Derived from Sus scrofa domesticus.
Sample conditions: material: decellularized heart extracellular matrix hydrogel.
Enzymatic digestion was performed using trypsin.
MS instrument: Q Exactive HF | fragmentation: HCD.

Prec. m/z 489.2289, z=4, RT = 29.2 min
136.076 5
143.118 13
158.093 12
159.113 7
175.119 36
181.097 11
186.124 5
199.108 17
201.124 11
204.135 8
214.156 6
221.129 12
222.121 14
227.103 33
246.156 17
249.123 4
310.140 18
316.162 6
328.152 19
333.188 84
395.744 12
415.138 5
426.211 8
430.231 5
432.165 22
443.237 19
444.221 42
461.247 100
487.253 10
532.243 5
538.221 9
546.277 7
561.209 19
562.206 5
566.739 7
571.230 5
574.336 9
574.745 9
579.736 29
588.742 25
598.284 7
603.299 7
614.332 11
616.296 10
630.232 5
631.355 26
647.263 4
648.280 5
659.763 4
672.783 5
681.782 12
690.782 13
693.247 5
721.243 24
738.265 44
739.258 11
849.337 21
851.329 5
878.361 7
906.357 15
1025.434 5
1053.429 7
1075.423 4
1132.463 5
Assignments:
175.119 → y1 +R
246.156 → y2 +A
333.188 → y3 +S
461.247 → y4 +Q
574.336 → y5 +L
631.355 → y6 +G
432.165 → b3 +RC[Carbamidomethyl]D
561.209 → b4 +E
721.243 → b5 +C[Carbamidomethyl]
849.337 → b6 +K
1075.423 → b8 +PE
538.221 → b8^2+
588.742 → b9^2+ +T
690.782 → b11^2+ +FG
158.093 → y1-NH3
316.162 → y3-NH3
443.237 → y4-H2O
444.221 → y4-NH3
222.121 → y4-H2O^2+
614.332 → y6-NH3
415.138 → b3-NH3
579.736 → b9-H2O^2+
681.782 → b11-H2O^2+
693.247 → a5
199.108 → int(PE-CO)
221.129 → int(TF-CO)
227.103 → int(PE)
249.123 → int(TF)
310.140 → int(PET-H2O)
328.152 → int(PET)
532.243 → int(PETFG)
Suggested sequence: RC[Carbamidomethyl]DEC[Carbamidomethyl]KPETFGLQSAR, 99%
Mods: carbamidomethylation on C2 and carbamidomethylation on C5 | Formula: C79H128N26O28S2 | Calculated mass: 1952.8833 Da | Cleavages seen: 12 of 15 | Residues whose order the peaks leave open: R1-D3, P7-E8